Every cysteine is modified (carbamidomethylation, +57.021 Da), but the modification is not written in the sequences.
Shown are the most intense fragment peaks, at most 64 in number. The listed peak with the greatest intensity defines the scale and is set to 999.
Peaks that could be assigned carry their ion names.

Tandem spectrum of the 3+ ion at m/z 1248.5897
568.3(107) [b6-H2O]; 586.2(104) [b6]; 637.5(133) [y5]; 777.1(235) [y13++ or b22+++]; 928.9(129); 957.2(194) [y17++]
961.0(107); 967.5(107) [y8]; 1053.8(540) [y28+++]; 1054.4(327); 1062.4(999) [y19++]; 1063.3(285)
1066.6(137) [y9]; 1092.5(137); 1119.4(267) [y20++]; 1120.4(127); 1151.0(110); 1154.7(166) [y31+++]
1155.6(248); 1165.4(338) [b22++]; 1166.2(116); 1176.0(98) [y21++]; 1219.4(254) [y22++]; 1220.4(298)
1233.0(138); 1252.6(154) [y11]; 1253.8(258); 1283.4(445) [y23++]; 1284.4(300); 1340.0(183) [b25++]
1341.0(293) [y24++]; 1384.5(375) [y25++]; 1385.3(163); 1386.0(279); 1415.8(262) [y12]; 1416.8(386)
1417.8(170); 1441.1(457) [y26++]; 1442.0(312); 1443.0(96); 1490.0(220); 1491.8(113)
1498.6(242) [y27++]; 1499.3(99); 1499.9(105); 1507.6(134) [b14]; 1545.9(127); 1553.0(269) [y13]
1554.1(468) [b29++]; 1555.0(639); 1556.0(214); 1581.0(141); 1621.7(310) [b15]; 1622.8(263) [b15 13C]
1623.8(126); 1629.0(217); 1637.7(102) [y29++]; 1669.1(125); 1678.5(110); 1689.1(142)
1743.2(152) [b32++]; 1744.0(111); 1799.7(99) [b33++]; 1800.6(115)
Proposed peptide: NN[Ammonia-loss]ASTDYDLSDKSINPLGGFVHYGEVTNDFVMLK
Estimated probability: 35%
Next best: N[Ammonia-loss]NASTDYDLSDKSINPLGGFVHYGEVTNDFVMLK (35%)
Too few site-determining ions to place the modification firmly.
Observed mass: 3742.747 Da

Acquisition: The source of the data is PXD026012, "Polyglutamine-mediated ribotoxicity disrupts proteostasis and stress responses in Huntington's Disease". Species in the dataset: Homo sapiens and Mus musculus. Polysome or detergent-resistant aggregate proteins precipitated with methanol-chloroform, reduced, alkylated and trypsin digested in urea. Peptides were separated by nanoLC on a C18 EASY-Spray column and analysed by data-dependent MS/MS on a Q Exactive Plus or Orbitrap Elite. Sample conditions: method: CID, ion trap MS/MS peak list (MaxQuant). The peptides result from digestion with trypsin. Fragment tolerance: 0.5 m/z.